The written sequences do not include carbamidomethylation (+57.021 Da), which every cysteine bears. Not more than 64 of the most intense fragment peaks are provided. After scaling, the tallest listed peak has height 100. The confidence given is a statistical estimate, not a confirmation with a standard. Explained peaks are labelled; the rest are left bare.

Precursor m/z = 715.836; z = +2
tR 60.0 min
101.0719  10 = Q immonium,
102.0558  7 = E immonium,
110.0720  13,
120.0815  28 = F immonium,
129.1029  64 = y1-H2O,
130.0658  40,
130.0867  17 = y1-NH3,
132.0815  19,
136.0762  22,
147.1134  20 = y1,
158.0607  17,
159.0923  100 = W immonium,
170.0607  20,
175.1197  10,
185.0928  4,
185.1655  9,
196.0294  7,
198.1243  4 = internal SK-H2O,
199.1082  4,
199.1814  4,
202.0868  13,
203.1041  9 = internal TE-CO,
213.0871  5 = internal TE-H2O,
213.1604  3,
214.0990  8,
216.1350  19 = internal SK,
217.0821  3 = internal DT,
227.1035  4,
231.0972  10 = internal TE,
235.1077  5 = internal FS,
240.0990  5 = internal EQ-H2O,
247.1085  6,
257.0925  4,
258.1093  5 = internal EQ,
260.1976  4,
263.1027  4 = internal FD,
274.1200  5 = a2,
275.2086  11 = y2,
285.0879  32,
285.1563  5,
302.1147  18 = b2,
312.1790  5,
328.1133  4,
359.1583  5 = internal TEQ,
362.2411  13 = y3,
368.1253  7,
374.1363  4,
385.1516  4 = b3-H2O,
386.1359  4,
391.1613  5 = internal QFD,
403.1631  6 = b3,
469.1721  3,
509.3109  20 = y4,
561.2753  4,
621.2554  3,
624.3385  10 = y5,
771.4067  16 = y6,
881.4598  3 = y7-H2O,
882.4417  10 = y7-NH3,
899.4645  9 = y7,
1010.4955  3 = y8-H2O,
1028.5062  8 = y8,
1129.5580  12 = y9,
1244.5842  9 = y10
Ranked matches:
* WDTEQFDFSKK [0.99]
Modifications: none
Monoisotopic mass: 1429.6514 Da
Bonds covered: 10 of 10
Precursor neutral mass: 1429.657 Da

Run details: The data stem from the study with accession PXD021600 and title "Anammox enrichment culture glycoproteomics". Species listed for the study: Candidatus Kuenenia stuttgartensis and Candidatus Brocadia sapporoensis. The sample: material: enrichment culture biomass. The peptides result from digestion with trypsin. Run on Q Exactive, fragmented with HCD.